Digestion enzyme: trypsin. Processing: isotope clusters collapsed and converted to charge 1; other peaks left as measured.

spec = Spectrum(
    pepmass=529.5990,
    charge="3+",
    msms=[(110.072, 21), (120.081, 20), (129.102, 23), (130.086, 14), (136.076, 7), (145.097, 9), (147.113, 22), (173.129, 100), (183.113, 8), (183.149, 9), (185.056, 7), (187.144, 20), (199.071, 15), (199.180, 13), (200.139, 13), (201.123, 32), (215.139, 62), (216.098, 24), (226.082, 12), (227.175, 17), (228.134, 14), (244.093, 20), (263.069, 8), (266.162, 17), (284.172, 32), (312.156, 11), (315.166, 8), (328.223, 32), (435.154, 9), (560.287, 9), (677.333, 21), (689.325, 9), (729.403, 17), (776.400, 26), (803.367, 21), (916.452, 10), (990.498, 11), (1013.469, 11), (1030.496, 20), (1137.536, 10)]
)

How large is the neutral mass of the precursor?
The expression (m/z − 1.00728) × 3 evaluates to 1585.775 Da.

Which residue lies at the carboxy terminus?
Lysine, K.

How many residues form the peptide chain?
A total of 13 residues.

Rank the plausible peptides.
NELSINLNEFEHK
Conf.: 0.99

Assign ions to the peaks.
{"110.072": "immonium H", "120.081": "immonium F", "129.102": "y1-H2O", "130.086": "y1-NH3", "147.113": "y1", "216.098": "a2", "226.082": "b2-H2O", "244.093": "b2", "266.162": "y2-H2O", "284.172": "y2", "315.166": "internal-SIN", "560.287": "y4", "689.325": "y5", "803.367": "y6", "916.452": "y7", "1013.469": "y8-NH3", "1030.496": "y8"}

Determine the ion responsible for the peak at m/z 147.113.
You are looking at y1 at m/z 147.113, which corresponds to the last residue (K), charge 1+.

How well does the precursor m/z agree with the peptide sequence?
The expected m/z is 529.5985, making the error +1.0 ppm.

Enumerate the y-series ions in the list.
y1, y2, y4, y5, y6, y7 and y8.